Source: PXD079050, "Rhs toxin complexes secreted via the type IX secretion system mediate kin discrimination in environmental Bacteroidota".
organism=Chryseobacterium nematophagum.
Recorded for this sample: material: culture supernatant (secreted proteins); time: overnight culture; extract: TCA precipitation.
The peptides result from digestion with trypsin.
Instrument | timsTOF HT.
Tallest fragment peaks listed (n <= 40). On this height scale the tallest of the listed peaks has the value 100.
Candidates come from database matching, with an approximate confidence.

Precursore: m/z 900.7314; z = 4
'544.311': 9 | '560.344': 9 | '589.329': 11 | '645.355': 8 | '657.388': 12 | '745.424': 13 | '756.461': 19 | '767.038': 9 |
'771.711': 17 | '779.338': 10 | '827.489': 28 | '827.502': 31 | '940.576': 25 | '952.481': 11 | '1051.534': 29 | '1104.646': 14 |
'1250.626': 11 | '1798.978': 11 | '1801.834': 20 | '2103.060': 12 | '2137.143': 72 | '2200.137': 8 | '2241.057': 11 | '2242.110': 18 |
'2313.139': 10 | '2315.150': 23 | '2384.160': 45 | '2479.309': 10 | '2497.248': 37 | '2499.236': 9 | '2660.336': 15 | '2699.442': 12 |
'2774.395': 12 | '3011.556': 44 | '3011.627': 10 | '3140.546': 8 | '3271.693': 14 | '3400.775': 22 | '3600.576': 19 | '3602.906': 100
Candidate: AKELFGVDYVNVQPHSGSQANAAIYLAVLKPGDK
Est. probability: 90%
Molecular formula: C163H255N43O49 | Calculated mass: 3598.8784 Da | Error: +5.0 ppm | Intensity explained: 54% | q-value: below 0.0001 | Protein match: Serine hydroxymethyltransferase (glyA, A0A3M7TFI4) | Observed mass: 3598.896 Da
Ions assigned:
544.311: y5
657.388: y6
756.461: y7
827.502: y8
940.576: y9
2137.143: y21
952.481: y27+++
3011.556: y29
3271.693: y31
3400.775: y32
589.329: b5
745.424: b7
2242.110: b21
2313.139: b22
771.711: b22+++
2384.160: b23
2497.248: b24
2660.336: b25
1798.978: y18-NH3